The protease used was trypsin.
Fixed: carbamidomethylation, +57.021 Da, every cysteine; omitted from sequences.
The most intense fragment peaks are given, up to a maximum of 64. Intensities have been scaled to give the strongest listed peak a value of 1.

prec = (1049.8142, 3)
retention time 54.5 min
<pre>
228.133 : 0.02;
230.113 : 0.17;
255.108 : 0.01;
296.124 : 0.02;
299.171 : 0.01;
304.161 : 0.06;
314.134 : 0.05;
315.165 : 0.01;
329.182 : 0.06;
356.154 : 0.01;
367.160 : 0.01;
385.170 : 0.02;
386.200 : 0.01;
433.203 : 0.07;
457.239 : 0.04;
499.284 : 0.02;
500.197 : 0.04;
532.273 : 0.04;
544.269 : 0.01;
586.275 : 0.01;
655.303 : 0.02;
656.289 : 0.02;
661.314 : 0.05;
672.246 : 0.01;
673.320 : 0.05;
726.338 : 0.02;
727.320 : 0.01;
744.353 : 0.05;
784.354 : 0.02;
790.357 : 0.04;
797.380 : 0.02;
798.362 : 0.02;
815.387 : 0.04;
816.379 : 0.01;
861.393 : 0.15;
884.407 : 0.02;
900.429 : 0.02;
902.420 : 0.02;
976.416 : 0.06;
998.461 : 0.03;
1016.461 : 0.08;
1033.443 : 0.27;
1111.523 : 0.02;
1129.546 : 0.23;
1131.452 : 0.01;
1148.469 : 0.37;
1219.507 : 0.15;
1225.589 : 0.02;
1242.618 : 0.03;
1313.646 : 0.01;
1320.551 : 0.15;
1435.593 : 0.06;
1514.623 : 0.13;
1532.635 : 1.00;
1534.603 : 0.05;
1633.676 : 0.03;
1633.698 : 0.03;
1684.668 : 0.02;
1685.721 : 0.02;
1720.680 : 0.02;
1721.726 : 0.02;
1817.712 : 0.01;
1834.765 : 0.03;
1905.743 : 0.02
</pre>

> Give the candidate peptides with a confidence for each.
TQVQSEAASNILANSTPDTAN[Deamidated]GDAEEVEER (confidence 99%)

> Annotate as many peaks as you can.
304.161: y2
433.203: y3
532.273: y4
661.314: y5
790.357: y6
861.393: y7
976.416: y8
1033.443: y9
1148.469: y10
1219.507: y11
1320.551: y12
1435.593: y13
1532.635: y14
1633.676: y15
1834.765: y17
230.113: b2
329.182: b3
457.239: b4
544.269: b5
673.320: b6
744.353: b7
815.387: b8
902.420: b9
1016.461: b10
1129.546: b11
1242.618: b12
1131.452: y10-NH3
1514.623: y14-H2O
1817.712: y17-NH3
655.303: b6-H2O
656.289: b6-NH3
726.338: b7-H2O
727.320: b7-NH3
797.380: b8-H2O
798.362: b8-NH3
884.407: b9-H2O
998.461: b10-H2O
228.133: int(QV)
296.124: int(TPD-H2O)
299.171: int(LAN)
314.134: int(TPD)
315.165: int(VQS)
385.170: int(PDTA)
386.200: int(ASNI)
500.197: int(PDTAN[Deamidated])

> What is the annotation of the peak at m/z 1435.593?
The peak at m/z 1435.593 is y13: the last 13 residues (DTANGDAEEVEER), charge 1+.

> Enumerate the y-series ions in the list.
y2, y3, y4, y5, y6, y7, y8, y9, y10, y11, y12, y13, y14, y15 and y17.

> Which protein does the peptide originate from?
Phenol 2-monooxygenase (SMACR_03046, A0A8S8ZU06), residues 163 to 192.

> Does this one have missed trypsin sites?
It has none.